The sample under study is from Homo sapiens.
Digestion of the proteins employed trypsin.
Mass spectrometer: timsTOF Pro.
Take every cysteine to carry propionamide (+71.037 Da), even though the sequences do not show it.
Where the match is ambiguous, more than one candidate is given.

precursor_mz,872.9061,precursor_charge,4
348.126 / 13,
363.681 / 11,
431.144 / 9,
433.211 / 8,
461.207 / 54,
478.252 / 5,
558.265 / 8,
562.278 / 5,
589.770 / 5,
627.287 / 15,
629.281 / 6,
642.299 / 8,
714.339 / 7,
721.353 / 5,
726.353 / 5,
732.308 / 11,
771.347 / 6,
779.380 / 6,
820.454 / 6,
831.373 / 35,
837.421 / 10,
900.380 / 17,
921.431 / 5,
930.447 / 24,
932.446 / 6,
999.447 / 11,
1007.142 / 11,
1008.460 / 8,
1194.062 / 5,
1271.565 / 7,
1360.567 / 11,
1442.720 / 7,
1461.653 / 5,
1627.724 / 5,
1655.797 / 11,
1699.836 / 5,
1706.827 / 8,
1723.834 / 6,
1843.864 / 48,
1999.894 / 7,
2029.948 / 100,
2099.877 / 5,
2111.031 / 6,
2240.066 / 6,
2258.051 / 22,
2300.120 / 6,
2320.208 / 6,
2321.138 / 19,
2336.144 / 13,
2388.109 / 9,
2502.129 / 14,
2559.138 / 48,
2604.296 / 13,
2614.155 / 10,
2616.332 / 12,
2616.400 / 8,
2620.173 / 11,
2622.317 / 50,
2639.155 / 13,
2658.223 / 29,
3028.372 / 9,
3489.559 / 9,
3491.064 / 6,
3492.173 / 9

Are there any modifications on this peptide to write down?
Yes, oxidation on M1.

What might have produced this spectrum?
M(ox)EAIPCVVGDEEVWTSDVQYQVSPFNHGHK
Confidence: very high

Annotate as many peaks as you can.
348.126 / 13 [b3],
363.681 / 11 [?],
431.144 / 9 [int GDEE],
433.211 / 8 [a4],
461.207 / 54 [b4],
478.252 / 5 [y4],
558.265 / 8 [b5],
562.278 / 5 [?],
589.770 / 5 [?],
627.287 / 15 [?],
629.281 / 6 [?],
642.299 / 8 [?],
714.339 / 7 [?],
721.353 / 5 [y12 2+],
726.353 / 5 [?],
732.308 / 11 [b6],
771.347 / 6 [?],
779.380 / 6 [?],
820.454 / 6 [?],
831.373 / 35 [b7],
837.421 / 10 [?],
900.380 / 17 [?],
921.431 / 5 [?],
930.447 / 24 [b8],
932.446 / 6 [?],
999.447 / 11 [?],
1007.142 / 11 [?],
1008.460 / 8 [?],
1194.062 / 5 [y20 2+],
1271.565 / 7 [y22-NH3 2+],
1360.567 / 11 [b12],
1442.720 / 7 [?],
1461.653 / 5 [?],
1627.724 / 5 [b14-H2O],
1655.797 / 11 [y14],
1699.836 / 5 [?],
1706.827 / 8 [?],
1723.834 / 6 [?],
1843.864 / 48 [y16],
1999.894 / 7 [?],
2029.948 / 100 [y17],
2099.877 / 5 [?],
2111.031 / 6 [y18-H2O],
2240.066 / 6 [y19-H2O],
2258.051 / 22 [y19],
2300.120 / 6 [?],
2320.208 / 6 [?],
2321.138 / 19 [?],
2336.144 / 13 [?],
2388.109 / 9 [?],
2502.129 / 14 [y21],
2559.138 / 48 [y22],
2604.296 / 13 [?],
2614.155 / 10 [?],
2616.332 / 12 [?],
2616.400 / 8 [?],
2620.173 / 11 [?],
2622.317 / 50 [?],
2639.155 / 13 [?],
2658.223 / 29 [y23],
3028.372 / 9 [y26],
3489.559 / 9 [?],
3491.064 / 6 [?],
3492.173 / 9 [?]

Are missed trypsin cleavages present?
No missed sites.

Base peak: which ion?
m/z 2029.948 is identified as y17, representing the last 17 residues (WTSDVQYQVSPFNHGHK), charge 1+.